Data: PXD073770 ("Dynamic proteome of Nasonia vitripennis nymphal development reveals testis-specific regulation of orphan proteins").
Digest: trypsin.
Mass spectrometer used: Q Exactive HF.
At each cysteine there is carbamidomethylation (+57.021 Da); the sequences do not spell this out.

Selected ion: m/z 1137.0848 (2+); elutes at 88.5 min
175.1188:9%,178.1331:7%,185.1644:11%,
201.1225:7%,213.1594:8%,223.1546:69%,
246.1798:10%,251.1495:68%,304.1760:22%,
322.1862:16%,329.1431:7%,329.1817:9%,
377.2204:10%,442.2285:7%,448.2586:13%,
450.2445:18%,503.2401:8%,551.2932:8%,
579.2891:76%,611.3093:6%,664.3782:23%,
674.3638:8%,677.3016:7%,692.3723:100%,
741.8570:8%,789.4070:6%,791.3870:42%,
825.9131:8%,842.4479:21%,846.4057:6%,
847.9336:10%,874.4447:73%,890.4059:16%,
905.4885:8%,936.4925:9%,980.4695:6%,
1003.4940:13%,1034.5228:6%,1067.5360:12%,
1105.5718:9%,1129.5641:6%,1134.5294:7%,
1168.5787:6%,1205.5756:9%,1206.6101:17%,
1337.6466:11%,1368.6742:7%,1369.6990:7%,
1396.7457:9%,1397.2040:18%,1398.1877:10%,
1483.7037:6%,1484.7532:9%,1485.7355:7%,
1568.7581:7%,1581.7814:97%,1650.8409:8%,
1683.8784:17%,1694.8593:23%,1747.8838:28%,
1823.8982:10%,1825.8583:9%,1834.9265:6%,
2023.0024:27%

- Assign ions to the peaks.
  246.1798 (y2+ +VK); 377.2204 (y3+ +M); 448.2586 (y4+ +A); 905.4885 (y8+); 1034.5228 (y9+ +E); 1105.5718 (y10+ +A); 1206.6101 (y11+ +T); 1337.6466 (y12+ +M); 1484.7532 (y13+ +F); 1823.8982 (y16+ +ELP); 2023.0024 (y18+ +AQ); 251.1495 (b2+ +HI); 322.1862 (b3+ +A); 450.2445 (b4+ +Q); 579.2891 (b5+ +E); 692.3723 (b6+ +L); 936.4925 (b8+ +PF); 1067.5360 (b9+ +M); 1168.5787 (b10+ +T); 1368.6742 (b12+ +AE); 741.8570 (b13++ +N); 1581.7814 (b14+ +V); 791.3870 (b14++); 1694.8593 (b15+ +I); 847.9336 (b15++); 1003.4940 (y18-NH3++); 304.1760 (b3-H2O+); 674.3638 (b6-H2O+); 611.3093 (b11-H2O++); 223.1546 (a2+); 551.2932 (a5+); 664.3782 (a6+); 185.1644 (internal VI-CO); 213.1594 (internal VI); 329.1431 (internal AQE); 442.2285 (internal IAQE)

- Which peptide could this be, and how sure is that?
  HIAQELPFMTAENVIMAMVK
Est. probability: 90%
Competing matches: none found

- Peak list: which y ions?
  y2, y3, y4, y8, y9, y10, y11, y12, y13, y16 and y18.